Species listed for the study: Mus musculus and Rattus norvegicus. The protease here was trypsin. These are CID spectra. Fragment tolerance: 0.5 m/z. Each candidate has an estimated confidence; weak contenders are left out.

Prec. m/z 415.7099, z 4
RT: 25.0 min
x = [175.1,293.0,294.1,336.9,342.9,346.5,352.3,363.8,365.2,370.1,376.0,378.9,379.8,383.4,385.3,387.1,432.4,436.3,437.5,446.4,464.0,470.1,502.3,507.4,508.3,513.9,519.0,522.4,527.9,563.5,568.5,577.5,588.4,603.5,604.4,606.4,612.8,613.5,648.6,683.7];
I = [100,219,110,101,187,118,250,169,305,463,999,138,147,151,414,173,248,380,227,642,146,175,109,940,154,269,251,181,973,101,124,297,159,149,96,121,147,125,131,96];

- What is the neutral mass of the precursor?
  The m/z less the proton mass (1.00728), all multiplied by 4, is 1658.810 Da.

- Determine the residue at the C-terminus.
  Lysine (K)

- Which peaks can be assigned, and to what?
  365.2 y3
385.3 y7++
436.3 y4
446.4 b7++
507.4 y5
508.3 y5 13C
522.4 y9++
527.9 b8++
577.5 b9++
588.4 y6-H2O
606.4 y6
612.8 b10++

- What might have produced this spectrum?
  DHLNHHHYVAAAFK
Reliability: 99%
Alternatives: none in contention

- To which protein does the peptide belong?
  Leucine-rich repeat-containing protein 4B (Lrrc4b, P0C192, Mus musculus), residues 656 to 669; it is shared, with other genes numbering 2.

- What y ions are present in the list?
  y3, y4, y5, y6, y7 and y9.